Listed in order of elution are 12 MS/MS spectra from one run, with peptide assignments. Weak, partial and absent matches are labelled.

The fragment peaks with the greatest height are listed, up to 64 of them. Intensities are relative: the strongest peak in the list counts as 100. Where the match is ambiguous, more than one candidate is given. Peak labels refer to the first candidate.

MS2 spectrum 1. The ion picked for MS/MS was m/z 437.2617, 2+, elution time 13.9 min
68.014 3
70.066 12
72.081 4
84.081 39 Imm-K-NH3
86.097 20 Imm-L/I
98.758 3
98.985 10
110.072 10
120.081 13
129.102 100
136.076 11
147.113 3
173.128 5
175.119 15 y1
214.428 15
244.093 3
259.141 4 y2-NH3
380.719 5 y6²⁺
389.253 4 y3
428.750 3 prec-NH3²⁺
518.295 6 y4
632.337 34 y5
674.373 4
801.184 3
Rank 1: LKNEITR, probable

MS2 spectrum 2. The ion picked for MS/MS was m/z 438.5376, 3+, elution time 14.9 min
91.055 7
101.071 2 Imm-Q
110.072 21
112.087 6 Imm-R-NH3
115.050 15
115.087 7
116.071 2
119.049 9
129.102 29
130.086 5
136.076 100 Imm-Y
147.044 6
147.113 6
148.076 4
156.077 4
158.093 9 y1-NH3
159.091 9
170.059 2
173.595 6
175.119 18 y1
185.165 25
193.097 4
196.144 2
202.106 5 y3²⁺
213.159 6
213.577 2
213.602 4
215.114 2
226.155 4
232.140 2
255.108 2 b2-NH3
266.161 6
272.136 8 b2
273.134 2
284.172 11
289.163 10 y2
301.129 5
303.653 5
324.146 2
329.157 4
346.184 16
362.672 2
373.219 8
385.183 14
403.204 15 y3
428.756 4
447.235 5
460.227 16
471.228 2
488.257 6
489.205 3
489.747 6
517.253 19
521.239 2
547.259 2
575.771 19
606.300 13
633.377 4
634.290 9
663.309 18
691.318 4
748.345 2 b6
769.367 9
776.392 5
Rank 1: RDNSFQYNNR, possible

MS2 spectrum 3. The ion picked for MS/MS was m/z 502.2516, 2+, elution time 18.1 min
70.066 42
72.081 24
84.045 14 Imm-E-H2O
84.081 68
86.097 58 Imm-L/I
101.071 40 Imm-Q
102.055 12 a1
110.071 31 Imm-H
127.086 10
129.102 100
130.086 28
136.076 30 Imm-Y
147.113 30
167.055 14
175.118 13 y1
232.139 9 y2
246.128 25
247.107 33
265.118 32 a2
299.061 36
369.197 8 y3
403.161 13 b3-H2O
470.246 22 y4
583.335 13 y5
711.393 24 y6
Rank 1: EYQLTHGR, confident
Protein match: RanBD1 domain-containing protein (DPMN_083768, A0A9D3Y9J2)

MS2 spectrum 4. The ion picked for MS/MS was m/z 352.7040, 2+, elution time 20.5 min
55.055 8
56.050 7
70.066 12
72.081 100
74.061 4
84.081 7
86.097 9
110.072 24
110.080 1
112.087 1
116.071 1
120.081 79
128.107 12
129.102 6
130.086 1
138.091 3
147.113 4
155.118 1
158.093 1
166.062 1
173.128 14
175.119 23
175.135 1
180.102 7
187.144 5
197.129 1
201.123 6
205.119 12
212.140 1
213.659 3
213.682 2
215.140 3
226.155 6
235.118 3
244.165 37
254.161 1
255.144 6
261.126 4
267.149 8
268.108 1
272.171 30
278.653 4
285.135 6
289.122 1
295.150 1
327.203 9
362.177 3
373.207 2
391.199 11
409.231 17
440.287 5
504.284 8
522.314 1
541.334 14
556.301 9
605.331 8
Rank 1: unknown

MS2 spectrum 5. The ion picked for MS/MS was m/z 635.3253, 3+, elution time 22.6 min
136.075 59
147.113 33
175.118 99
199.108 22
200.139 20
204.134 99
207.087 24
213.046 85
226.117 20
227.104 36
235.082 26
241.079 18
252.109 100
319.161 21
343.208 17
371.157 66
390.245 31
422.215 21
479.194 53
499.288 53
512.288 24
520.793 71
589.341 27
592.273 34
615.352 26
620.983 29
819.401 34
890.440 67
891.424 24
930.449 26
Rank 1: no peptide assigned

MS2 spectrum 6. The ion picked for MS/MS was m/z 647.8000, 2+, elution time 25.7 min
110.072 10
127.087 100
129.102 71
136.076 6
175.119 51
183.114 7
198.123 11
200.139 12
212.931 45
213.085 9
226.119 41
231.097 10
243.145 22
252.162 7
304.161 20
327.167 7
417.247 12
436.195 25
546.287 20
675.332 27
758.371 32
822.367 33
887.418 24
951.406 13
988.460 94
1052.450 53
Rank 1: no peptide assigned

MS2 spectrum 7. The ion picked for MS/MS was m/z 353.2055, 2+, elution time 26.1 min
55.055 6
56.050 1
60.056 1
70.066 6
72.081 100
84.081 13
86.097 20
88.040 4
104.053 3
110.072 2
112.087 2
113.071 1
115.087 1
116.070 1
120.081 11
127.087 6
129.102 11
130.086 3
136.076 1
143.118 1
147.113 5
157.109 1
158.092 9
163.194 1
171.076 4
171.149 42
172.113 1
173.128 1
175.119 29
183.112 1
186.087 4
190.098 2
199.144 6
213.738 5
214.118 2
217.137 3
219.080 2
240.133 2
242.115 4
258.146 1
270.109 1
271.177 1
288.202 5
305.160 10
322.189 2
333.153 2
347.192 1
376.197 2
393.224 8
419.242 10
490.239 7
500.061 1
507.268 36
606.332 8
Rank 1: not identified

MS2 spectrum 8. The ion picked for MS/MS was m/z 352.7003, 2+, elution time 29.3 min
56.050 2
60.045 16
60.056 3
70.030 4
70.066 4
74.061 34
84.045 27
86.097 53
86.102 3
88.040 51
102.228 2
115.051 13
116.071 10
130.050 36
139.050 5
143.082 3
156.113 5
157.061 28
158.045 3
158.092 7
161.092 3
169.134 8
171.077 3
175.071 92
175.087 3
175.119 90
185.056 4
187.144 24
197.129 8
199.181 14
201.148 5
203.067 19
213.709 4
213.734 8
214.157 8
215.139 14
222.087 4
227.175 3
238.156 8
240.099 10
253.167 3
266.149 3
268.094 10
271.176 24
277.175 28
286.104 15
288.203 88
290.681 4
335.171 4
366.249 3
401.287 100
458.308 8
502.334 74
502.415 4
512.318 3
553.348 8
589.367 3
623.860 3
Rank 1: no reliable match

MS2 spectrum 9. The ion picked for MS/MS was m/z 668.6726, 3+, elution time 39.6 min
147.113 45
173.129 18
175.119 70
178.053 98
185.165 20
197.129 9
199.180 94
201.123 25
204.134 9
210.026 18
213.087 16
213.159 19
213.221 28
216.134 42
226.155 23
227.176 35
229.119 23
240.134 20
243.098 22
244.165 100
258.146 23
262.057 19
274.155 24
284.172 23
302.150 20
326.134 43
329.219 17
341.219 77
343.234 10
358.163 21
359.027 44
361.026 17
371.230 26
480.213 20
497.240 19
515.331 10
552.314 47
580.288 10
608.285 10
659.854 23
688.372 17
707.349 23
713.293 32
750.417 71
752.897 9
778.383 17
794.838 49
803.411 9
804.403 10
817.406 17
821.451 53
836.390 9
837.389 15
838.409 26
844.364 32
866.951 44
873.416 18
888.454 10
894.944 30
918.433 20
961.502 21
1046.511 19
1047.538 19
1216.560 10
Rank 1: no confident match

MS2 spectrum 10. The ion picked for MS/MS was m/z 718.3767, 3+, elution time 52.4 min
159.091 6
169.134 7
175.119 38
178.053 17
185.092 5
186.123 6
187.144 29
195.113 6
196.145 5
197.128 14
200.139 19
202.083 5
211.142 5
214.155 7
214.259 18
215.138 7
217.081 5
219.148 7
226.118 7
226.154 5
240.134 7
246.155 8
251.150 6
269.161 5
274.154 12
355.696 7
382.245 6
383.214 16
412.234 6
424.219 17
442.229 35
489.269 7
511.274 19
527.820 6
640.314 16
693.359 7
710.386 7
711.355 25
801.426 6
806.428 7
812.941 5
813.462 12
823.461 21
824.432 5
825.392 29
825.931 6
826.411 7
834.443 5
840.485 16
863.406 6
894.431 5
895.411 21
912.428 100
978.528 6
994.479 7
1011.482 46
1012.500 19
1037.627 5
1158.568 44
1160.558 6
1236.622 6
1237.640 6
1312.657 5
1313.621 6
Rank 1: no reliable match

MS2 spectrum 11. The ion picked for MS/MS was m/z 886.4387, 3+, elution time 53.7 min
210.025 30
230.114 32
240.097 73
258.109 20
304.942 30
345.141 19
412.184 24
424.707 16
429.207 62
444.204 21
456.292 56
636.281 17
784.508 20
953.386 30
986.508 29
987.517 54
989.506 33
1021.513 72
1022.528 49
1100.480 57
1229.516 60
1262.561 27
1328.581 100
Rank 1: unassigned

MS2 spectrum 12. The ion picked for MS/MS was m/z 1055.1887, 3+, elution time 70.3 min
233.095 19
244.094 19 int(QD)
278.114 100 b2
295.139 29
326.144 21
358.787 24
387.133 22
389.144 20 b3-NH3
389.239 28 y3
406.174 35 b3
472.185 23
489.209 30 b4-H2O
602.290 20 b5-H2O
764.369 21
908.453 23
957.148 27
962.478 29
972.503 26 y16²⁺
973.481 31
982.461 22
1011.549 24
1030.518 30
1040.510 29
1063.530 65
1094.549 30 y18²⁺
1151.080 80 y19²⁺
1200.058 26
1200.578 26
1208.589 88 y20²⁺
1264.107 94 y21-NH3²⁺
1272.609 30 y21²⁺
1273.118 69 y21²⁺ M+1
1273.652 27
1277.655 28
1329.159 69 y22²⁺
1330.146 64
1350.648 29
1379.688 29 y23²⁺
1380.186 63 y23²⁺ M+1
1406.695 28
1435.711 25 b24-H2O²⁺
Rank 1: YNQTIQDLEDQLEEEESGRQKLQLEK, probable
Protein match: Myosin motor domain-containing protein (DPMN_026642, A0A9D4RDQ0)

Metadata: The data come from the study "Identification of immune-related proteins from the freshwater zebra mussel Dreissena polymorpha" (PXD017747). Origin (species): Dreissena polymorpha. Proteolysis was carried out with trypsin. Run on Q Exactive HF.